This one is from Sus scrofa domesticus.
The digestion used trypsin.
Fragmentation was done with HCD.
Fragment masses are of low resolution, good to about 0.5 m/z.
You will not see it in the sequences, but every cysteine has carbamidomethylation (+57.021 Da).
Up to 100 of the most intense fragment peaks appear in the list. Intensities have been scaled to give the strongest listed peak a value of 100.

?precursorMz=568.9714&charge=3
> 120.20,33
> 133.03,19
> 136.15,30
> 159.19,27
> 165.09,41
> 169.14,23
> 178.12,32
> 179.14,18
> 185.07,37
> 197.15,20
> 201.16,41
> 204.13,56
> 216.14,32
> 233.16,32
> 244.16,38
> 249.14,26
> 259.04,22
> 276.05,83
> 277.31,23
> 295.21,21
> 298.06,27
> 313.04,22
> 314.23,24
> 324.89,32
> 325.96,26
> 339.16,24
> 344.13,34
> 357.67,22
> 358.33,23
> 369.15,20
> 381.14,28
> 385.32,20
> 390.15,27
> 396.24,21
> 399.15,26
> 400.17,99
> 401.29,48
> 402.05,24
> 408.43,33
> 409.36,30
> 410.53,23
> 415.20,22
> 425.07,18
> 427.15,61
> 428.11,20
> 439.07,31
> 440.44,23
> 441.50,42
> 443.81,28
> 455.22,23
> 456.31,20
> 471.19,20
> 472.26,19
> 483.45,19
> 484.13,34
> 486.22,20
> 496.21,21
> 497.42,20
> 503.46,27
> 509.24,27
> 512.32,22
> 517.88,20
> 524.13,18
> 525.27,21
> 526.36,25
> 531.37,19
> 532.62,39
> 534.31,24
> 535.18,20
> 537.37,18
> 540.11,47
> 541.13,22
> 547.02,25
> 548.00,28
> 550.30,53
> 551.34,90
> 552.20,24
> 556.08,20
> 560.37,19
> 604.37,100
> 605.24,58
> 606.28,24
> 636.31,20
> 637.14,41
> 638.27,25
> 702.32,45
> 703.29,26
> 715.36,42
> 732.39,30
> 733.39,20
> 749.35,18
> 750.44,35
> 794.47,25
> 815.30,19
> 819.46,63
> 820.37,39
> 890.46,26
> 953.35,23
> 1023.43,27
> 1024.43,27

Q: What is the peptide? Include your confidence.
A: FQPSIELASQGFPVGK
Reliability: near certain, 99%

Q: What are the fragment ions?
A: y6 = 604.37 | y4 = 400.17 | b10(2+) = 551.34 | b2 = 276.05 | y8 = 819.46 | y2 = 204.13 | b6 = 702.32 | y14(2+) = 715.36 | y8 13C = 820.37 | immonium F = 120.20 | y7 = 732.39 | b8(2+) = 443.81 | b6 13C = 703.29 | y9 = 890.46

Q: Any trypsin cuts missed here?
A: The peptide contains none.

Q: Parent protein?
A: Glutathione hydrolase 1 proenzyme (GGT1, P20735), residues 156 to 171 (not unique: other genes encoding it, 5).

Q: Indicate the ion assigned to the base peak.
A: The peak at m/z 604.37 comes from y6, that is, the last 6 residues (GFPVGK), charge 1+.